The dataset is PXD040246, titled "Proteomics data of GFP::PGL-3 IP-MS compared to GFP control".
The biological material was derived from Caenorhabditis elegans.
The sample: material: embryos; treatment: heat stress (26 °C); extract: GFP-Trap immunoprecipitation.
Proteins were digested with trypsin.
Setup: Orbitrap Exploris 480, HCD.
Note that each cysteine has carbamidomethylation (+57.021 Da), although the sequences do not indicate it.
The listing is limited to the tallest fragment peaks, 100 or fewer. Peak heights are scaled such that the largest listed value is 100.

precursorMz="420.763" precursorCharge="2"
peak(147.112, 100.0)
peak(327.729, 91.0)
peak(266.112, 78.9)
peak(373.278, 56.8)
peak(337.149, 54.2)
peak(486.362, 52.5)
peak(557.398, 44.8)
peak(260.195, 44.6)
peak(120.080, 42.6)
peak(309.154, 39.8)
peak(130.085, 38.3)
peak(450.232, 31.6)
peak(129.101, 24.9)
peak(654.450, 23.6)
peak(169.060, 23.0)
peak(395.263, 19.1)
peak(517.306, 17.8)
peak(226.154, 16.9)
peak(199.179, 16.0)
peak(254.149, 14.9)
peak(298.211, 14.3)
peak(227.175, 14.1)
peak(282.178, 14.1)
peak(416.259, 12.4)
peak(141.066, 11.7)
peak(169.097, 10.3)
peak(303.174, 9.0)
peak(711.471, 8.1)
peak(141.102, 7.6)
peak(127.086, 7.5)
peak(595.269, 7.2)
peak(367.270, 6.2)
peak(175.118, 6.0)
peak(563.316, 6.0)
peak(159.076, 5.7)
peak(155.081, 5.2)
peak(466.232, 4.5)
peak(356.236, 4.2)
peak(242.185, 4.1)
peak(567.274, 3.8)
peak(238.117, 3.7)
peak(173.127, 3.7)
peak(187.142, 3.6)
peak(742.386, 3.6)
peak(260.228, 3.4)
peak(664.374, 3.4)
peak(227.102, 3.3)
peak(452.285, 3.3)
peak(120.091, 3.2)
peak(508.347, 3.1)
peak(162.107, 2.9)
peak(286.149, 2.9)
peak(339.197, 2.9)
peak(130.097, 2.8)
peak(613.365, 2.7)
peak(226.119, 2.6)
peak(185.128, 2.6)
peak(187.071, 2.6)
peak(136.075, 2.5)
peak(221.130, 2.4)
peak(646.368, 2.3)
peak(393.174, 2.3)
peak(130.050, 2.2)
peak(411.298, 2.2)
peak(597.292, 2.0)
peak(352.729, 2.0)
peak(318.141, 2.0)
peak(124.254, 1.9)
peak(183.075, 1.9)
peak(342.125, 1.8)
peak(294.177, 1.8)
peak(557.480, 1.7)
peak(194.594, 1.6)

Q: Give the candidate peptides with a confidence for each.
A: EGPALLIK, probability 0.99

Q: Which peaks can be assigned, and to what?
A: {"y1": 147.112, "y2": 260.195, "y3": 373.278, "y4": 486.362, "y5": 557.398, "y6": 654.450, "y6(2+)": 327.729, "y7": 711.471, "y7(2+)": 356.236, "b2": 187.071, "y1-H2O": 129.101, "y1-NH3": 130.085, "y2-H2O": 242.185, "b2-H2O": 169.060, "b3-H2O": 266.112, "b4-H2O": 337.149, "b5-H2O": 450.232, "b6-H2O": 563.316, "a2": 159.076, "int. GP-CO": 127.086, "int. PA-CO": 141.102, "int. GP": 155.081, "int. PA": 169.097, "int. AL": 185.128, "int. LL-CO": 199.179, "int. GPA": 226.119, "int. LL": 227.175, "int. PAL": 282.178, "int. ALL": 298.211, "int. PALL": 395.263, "int. PALLI": 508.347}

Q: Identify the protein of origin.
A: RRM domain-containing protein (sup-26, D5MCR3), residues 300 to 307.

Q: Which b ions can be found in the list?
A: b2.

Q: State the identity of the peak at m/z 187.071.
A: The peak at m/z 187.071 is the ion b2, which here means the first 2 residues (EG), charge 1+.

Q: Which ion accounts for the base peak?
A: What appears at m/z 147.112 is y1, namely the last residue (K), charge 1+.